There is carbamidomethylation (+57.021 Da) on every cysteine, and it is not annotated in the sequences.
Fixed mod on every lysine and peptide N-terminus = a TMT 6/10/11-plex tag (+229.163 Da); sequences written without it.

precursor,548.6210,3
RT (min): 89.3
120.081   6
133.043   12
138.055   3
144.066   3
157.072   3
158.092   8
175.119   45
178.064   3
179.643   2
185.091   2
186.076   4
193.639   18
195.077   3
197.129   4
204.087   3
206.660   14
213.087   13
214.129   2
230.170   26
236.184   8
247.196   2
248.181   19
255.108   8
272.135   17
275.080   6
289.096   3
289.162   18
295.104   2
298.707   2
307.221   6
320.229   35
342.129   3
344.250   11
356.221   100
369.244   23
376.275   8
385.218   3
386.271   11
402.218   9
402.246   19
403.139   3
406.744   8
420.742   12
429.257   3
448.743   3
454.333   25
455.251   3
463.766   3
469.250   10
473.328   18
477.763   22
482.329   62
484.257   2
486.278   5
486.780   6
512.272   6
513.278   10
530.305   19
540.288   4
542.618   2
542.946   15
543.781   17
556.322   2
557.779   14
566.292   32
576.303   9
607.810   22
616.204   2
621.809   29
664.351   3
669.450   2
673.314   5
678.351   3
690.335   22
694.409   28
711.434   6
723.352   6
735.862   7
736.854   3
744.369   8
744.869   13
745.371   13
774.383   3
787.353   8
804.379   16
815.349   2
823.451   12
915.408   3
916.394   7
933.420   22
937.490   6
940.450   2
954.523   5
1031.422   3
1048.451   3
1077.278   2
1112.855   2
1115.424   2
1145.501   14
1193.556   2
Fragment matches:
  175.12 y1
  289.16 y2
  402.25 y3
  530.31 y4
  690.34 y5
  804.38 y6
  933.42 y7
  1048.45 y8
  1145.50 y9
  386.27 b1
  193.64 b1^2+
  298.71 b3^2+
  711.43 b4
  356.22 b4^2+
  420.74 b5^2+
  954.52 b6
  477.76 b6^2+
  557.78 b7^2+
  621.81 b8^2+
  678.35 b9^2+
  158.09 y1-NH3
  272.14 y2-NH3
  385.22 y3-NH3
  513.28 y4-NH3
  673.31 y5-NH3
  787.35 y6-NH3
  915.41 y7-H2O
  916.39 y7-NH3
  1031.42 y8-NH3
  482.33 b2-NH3
  694.41 b4-NH3
  823.45 b5-NH3
  937.49 b6-NH3
  469.25 b6-NH3^2+
  542.62 precursor-H2O^3+
  542.95 precursor-NH3^3+
  185.09 int PD-CO
  213.09 int PD
  275.08 int NC
  289.10 int CQ
  342.13 int PDE
  403.14 int NCQ
  616.20 int PDENC
  133.04 imm(C(cam))
  230.17 cleaved tag
Ranked matches:
#1 RIPDENCQINR [99%]
Modifications: only the fixed ones | Formula: C64[13C]4H115N22[15N]O22S | Theoretical neutral mass: 1642.8412 Da | Mass error: -0.0 ppm | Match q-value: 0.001 | Peptide ends: one end was not made by the enzyme | Stretches of unproven order: none

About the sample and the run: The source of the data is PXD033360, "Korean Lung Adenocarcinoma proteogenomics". The sample derives from Homo sapiens. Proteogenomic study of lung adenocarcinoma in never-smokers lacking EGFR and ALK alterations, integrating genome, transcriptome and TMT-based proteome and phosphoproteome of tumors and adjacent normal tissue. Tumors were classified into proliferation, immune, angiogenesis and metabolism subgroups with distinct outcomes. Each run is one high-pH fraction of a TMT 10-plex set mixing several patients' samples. Experimental condition: material: lung tissue; clinical group: never-smoker lung adenocarcinoma without EGFR or ALK alteration; extract: tryptic peptides, high-pH reversed-phase fraction, global proteome; fraction: 24. Proteins were proteolysed with trypsin. Fragment spectra were generated by HCD and measured on Q Exactive.